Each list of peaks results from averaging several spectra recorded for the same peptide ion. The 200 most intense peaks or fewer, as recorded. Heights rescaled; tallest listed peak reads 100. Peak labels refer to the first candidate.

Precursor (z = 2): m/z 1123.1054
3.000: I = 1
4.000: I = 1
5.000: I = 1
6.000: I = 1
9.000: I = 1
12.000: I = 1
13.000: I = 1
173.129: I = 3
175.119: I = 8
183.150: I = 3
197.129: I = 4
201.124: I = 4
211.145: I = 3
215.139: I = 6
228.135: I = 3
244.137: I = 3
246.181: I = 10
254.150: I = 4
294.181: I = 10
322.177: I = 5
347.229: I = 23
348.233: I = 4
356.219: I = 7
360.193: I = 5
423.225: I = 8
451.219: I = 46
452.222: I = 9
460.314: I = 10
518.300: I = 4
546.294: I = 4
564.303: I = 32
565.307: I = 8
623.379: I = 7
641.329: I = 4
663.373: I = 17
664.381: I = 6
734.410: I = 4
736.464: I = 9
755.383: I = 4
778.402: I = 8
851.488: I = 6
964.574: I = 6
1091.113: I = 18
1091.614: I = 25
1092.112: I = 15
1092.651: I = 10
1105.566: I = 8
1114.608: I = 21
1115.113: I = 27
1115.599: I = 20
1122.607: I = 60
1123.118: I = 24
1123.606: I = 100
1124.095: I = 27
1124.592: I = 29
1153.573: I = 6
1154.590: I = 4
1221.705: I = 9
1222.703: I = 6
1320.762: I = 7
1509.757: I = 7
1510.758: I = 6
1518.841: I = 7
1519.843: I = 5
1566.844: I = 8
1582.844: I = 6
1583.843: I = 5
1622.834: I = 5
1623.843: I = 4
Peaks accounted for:
y2 +VK: 246.181
y3 +T: 347.229
y4 +I: 460.314
y5 +Y: 623.379
y6 +L: 736.464
y7 +D: 851.488
y8 +L: 964.574
y10 +EK: 1221.705
y11 +V: 1320.762
y12++ +M(+15.99): 734.410
y13 +D: 1582.844
b3 +Q(-17.03)PL: 322.177
b4 +E: 451.219
b5 +L: 564.303
b6 +V: 663.373
b7 +D: 778.402
b11++: 641.329
b13 +LD: 1509.757
b13++: 755.383
b14 +L: 1622.834
y13-CH4SO: 1518.841
b5-H2O: 546.294
a3: 294.181
a4: 423.225
p-CH4SO++: 1091.113
p-NH3++: 1114.608
p++: 1123.118
int TV-CO: 173.129
int PL-CO: 183.150
int IT-H2O: 197.129
int TV: 201.124
int PL: 211.145
int IT: 215.139
int LEL: 356.219
y3 isotope: 348.233
b4 isotope: 452.222
b5 isotope: 565.307
b6 isotope: 664.381
p-CH4SO++ isotope: 1091.614
p-CH4SO++ 2nd isotope: 1092.112
p-NH3++ isotope: 1115.113
p-NH3++ 2nd isotope: 1115.599
y10 isotope: 1222.703
b13 isotope: 1510.758
y13-CH4SO isotope: 1519.843
y13 isotope: 1583.843
b14 isotope: 1623.843
What it could be:
1. Q(-17.03)PLELVDM(+15.99)VEKLDLYITVK - 0.99
Elemental formula: C103H169N21O32S; Explained intensity: 64%; Bond coverage: 14 of 18; Source protein: Small ribosomal subunit protein uS9 (rpsI, P0A7X3); Position in protein: 50-68; Protein's organism: Escherichia coli

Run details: Source species: Escherichia coli. Fragmented using HCD.